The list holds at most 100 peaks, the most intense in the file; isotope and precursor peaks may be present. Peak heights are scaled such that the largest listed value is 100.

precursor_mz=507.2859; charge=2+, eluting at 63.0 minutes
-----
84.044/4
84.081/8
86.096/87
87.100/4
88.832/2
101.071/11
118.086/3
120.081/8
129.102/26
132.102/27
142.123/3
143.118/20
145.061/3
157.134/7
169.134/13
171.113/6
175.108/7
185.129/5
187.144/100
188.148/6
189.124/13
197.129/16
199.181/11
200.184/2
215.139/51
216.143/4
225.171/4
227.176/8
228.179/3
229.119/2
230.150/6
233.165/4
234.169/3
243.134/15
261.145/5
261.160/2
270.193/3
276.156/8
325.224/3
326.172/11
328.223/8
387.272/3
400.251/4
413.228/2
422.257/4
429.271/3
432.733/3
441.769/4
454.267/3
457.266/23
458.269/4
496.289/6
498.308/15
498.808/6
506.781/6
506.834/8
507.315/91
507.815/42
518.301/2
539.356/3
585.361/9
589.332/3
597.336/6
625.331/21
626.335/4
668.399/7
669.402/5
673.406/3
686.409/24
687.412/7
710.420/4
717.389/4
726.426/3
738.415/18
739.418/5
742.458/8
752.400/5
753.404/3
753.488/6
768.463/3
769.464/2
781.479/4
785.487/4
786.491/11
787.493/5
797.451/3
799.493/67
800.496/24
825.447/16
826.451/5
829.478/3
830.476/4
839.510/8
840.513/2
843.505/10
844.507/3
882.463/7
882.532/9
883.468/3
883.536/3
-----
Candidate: RLPEEISGL
Estimated confidence: 0.99
Modified residues: none; Elemental formula: C44H76N12O15; Calculated monoisotopic mass: 1012.5553 Da; Cleavages seen: 6 of 8; Species: Homo sapiens; Measured neutral mass: 1012.557 Da
Fragment assignments:
- Imm-E-18, 84.044
- Imm-L/I, 86.096
- Imm-L/I M+1, 87.100
- y1, 132.102
- y2-18, 171.113
- y2, 189.124
- b2, 270.193
- y3, 276.156
- b7^2, 413.228
- b8-18^2, 432.733
- b4, 496.289
- a5, 597.336
- b5, 625.331
- b5 M+1, 626.335
- a6, 710.420
- b6, 738.415
- b6 M+1, 739.418
- a7, 797.451
- b7, 825.447
- b7 M+1, 826.451
- b8, 882.463
- b8 M+1, 883.468
Looks chimeric with: TLLTKPVEI/2 at m/z 507.32, with b2 215.139, y2 261.145, b3 328.223, b4 429.271, y4 457.266, y5 585.361, y6 686.409, b7 753.488, y7 799.493, b8 882.532

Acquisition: In terms of species, the sample is from Homo sapiens. The sample: run type: fraction series; strain: SK-N-MC expressing HLA-A*02:01; material: cells; health: Ewing sarcoma; treatment: interferon gamma; dose: 100 IU/mL; time: 24 h; extract: HLA class I peptides (bb7.2 immunoprecipitation); fraction: 1. Peptides analyzed as is, no protease digest. Note that the data were acquired on Orbitrap Fusion with HCD fragmentation.